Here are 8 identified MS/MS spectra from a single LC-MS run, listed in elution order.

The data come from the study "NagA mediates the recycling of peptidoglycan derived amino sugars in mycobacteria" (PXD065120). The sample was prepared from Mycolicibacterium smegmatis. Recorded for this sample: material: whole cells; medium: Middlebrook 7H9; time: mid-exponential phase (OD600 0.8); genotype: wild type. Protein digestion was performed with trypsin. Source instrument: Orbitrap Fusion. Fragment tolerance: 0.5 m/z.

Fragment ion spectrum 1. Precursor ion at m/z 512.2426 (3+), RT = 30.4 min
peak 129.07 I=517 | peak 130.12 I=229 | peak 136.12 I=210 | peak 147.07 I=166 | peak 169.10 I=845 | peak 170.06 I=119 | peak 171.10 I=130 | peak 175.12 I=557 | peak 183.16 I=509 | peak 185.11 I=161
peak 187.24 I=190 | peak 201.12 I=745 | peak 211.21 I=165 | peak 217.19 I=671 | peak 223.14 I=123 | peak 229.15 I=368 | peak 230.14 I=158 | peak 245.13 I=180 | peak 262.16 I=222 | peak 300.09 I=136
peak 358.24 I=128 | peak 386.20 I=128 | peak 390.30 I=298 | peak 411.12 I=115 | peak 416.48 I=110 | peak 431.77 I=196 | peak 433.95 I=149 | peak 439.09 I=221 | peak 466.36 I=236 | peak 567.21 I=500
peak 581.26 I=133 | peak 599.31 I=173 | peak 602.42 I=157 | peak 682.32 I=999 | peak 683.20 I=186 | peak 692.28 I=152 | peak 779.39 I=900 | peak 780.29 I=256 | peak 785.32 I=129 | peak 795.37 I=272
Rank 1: TQLDEYSVASHER
Est. probability: 90%
Calculated monoisotopic mass: 1533.7059 Da | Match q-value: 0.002 | Source protein: Acyl-CoA dehydrogenase (MSMEG_4833, A0R1Q1)
Fragment annotation: 136.12 [immonium Y], 175.12 [y1], 581.26 [y5-18], 599.31 [y5], 785.32 [y7]

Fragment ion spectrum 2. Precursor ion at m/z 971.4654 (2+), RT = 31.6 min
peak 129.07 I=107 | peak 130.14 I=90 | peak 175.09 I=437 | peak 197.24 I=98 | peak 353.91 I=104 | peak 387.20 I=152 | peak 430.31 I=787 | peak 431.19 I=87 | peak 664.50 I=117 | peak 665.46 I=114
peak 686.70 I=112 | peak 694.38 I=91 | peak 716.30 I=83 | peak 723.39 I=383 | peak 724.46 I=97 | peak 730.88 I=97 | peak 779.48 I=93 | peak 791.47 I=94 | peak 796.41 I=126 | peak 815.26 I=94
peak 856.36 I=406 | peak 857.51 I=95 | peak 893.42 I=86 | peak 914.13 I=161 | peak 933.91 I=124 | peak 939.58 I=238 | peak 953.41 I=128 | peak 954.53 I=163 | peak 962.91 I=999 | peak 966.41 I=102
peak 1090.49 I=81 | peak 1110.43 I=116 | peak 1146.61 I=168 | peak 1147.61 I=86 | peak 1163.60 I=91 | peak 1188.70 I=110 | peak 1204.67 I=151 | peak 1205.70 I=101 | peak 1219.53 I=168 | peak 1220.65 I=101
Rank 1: RGSVAHDEMYPGPDGVVR
Est. probability: 90%
Calculated monoisotopic mass: 1940.9163 Da | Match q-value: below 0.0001 | Source protein: Chorismate synthase (aroC, A0QWQ9)
Fragment annotation: 129.07 [a1], 175.09 [y1], 197.24 [b2-17], 430.31 [y4], 431.19 [y4 M+1], 723.39 [b7], 724.46 [b7 M+1], 779.48 [y8-17], 796.41 [y8], 893.42 [y17^2], 966.41 [b9-17], 1090.49 [y10], 1146.61 [b10], 1147.61 [b10 M+1], 1219.53 [y11], 1220.65 [y11 M+1]

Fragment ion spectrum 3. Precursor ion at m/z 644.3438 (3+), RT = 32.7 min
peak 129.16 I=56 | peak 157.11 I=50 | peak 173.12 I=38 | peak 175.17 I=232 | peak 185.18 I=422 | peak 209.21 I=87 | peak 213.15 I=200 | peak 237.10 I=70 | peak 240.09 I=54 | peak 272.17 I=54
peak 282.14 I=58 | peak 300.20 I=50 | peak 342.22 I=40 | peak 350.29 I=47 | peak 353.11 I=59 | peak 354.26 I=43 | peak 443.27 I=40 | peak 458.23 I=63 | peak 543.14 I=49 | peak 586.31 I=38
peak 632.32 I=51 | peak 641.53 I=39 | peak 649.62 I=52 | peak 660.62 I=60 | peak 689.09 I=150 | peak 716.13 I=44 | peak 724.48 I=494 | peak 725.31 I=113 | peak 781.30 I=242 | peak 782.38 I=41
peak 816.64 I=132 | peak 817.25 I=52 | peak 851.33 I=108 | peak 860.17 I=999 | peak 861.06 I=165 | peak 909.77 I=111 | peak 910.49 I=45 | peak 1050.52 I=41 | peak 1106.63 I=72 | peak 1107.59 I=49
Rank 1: LVSAIAGGRPMYEKPADR
Est. probability: 99%
Calculated monoisotopic mass: 1930.0095 Da | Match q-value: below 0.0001 | Source protein: Fatty acid synthase (MSMEI_4637, I7GCU8)
Fragment annotation: 157.11 [y1-18], 175.17 [y1], 185.18 [a2], 213.15 [b2], 282.14 [b3-18], 300.20 [b3], 458.23 [y4], 586.31 [y5], 660.62 [y11^2], 689.09 [y12^2], 724.48 [y13^2], 781.30 [y14^2], 816.64 [y15^2], 851.33 [y16-18^2 or y16-17^2], 860.17 [y16^2], 909.77 [y17^2], 1106.63 [y9], 1107.59 [y9 M+1]

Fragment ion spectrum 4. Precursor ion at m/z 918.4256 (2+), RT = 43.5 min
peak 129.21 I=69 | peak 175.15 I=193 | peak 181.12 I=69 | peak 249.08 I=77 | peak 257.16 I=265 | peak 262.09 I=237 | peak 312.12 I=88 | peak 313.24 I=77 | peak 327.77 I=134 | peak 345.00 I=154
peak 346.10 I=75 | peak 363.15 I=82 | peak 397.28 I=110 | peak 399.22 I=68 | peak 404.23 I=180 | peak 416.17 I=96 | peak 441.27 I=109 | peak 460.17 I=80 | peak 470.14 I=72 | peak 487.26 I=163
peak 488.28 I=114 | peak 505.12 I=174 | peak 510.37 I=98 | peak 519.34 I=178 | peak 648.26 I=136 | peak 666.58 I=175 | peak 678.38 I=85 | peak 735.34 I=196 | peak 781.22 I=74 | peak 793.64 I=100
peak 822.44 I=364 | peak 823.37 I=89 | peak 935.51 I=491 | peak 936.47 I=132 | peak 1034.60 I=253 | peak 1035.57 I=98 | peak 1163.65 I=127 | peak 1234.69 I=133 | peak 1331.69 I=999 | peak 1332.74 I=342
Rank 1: AANM(ox)TPAEVLSSESQER
Est. probability: 99%
Calculated monoisotopic mass: 1834.8367 Da | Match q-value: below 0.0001 | Source protein: Phosphoribosylformylglycinamidine synthase subunit PurL (purL, I7GEW9)
Fragment annotation: 175.15 [y1], 257.16 [b3], 404.23 [b4], 487.26 [b5-18], 519.34 [y4], 648.26 [y5], 666.58 [y12^2], 735.34 [y6], 822.44 [y7], 823.37 [y7 M+1], 935.51 [y8], 936.47 [y8 M+1], 1034.60 [y9], 1035.57 [y9 M+1], 1163.65 [y10], 1234.69 [y11], 1331.69 [y12], 1332.74 [y12 M+1]

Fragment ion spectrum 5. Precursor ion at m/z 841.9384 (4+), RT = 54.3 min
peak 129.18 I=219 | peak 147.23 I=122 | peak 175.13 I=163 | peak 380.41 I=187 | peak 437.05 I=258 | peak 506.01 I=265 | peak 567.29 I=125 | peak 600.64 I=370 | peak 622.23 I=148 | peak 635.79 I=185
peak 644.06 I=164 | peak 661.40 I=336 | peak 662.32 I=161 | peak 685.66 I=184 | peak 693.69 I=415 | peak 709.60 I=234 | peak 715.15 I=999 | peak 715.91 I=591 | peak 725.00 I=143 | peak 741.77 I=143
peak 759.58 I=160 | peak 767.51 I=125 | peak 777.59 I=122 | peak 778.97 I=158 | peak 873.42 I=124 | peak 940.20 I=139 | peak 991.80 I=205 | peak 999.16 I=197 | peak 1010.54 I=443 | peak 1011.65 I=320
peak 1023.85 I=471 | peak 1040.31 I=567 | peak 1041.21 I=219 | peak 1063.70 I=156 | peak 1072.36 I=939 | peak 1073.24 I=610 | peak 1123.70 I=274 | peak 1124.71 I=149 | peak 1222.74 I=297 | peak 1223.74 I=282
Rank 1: KQGPGVVTAGDIVPPAGVTVHNPDM(ox)HIATLNDK
Est. probability: 90%
Calculated monoisotopic mass: 3363.7245 Da | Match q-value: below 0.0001 | Source protein: DNA-directed RNA polymerase subunit alpha (rpoA, A0QSL8)
Fragment annotation: 129.18 [y1-18 or b2^2], 147.23 [y1], 506.01 [b11^2], 567.29 [b6], 635.79 [y11^2], 661.40 [y6], 662.32 [y6 M+1], 715.15 [y20^3], 767.51 [b8], 873.42 [b19^2], 1010.54 [b11], 1011.65 [b11 M+1], 1023.85 [y19^2], 1072.36 [y20^2], 1123.70 [b12], 1124.71 [b12 M+1], 1222.74 [b13], 1223.74 [b13 M+1]

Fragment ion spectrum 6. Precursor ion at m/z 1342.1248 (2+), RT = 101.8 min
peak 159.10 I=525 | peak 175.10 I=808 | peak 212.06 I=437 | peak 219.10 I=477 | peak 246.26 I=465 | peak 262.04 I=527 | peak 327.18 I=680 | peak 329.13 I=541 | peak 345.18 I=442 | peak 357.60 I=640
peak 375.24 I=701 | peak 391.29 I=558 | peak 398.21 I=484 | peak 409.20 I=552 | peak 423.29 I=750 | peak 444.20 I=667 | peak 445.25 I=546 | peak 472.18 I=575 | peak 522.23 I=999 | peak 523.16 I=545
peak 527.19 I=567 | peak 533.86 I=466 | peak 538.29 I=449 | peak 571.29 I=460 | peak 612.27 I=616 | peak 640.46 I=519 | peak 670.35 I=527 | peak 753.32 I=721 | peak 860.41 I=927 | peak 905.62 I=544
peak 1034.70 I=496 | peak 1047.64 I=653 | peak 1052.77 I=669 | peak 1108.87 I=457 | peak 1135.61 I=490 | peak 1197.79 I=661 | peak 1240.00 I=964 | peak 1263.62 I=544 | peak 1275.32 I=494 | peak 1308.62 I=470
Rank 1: FAAPGGDAELLGLYFADDGQHFESR
Est. probability: 90%
Calculated monoisotopic mass: 2682.2350 Da | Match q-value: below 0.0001 | Source protein: FeS assembly protein SufD (MSMEI_3044, I7FLB0)
Fragment annotation: 175.10 [y1], 219.10 [b2], 262.04 [y2 or a3], 391.29 [y3], 444.20 [b5], 538.29 [y4], 860.41 [y7], 1034.70 [y18^2], 1197.79 [y22^2], 1308.62 [y11]

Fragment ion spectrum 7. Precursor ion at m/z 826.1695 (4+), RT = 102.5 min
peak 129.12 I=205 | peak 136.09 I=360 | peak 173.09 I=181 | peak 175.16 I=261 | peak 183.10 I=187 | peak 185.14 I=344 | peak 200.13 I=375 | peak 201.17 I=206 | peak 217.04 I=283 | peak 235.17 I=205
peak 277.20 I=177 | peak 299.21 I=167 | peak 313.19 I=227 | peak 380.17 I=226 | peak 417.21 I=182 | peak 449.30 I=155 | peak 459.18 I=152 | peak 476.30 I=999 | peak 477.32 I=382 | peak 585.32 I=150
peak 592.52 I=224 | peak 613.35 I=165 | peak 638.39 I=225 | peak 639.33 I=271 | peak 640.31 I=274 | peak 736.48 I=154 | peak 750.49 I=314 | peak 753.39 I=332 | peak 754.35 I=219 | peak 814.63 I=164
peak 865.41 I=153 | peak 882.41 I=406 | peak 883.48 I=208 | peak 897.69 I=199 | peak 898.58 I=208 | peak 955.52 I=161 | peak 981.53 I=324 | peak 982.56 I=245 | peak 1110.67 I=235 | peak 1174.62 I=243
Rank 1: AQLKPLVFEGTQFGGALMTTTEVENYPGFR
Est. probability: 90%
Calculated monoisotopic mass: 3300.6489 Da | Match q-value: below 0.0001 | Source protein: Thioredoxin reductase (trxB, I7FW12)
Fragment annotation: 136.09 [immonium Y], 175.16 [y1], 183.10 [b2-17], 200.13 [b2], 313.19 [b3], 449.30 [b8^2], 459.18 [y4-17], 476.30 [y4], 477.32 [y4 M+1], 639.33 [y5], 750.49 [b7], 753.39 [y6], 865.41 [y7-17 or y15^2], 882.41 [y7], 883.48 [y7 M+1], 897.69 [b8], 981.53 [y8], 982.56 [y8 M+1]

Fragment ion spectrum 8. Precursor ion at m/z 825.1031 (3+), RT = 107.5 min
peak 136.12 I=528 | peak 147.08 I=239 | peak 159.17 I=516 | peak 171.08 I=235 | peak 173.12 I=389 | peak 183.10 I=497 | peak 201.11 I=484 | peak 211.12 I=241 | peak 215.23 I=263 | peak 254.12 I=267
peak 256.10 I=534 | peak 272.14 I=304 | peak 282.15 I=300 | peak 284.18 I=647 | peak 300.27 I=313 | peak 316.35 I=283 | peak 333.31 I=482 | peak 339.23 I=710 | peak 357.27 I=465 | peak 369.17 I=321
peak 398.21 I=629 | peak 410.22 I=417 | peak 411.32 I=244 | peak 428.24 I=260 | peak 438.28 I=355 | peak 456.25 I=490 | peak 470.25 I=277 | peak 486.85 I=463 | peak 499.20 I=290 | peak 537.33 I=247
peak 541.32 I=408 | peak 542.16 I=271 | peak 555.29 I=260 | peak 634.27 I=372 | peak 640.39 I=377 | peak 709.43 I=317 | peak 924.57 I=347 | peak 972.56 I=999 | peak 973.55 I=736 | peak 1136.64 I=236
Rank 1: EAVGVVATITPWNYPLQMAVWK
Est. probability: 99%
Calculated monoisotopic mass: 2472.2875 Da | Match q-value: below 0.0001
Fragment annotation: 136.12 [immonium Y], 147.08 [y1], 159.17 [immonium W], 173.12 [a2], 183.10 [b2-18], 201.11 [b2], 272.14 [a3], 282.15 [b3-18], 300.27 [b3], 333.31 [y2], 339.23 [b4-18], 357.27 [b4], 428.24 [a5], 438.28 [b5-18 or y7^2], 456.25 [b5], 486.85 [y8^2], 537.33 [b6-18], 555.29 [b6], 634.27 [y5], 924.57 [y15^2], 972.56 [y8], 973.55 [y8 M+1]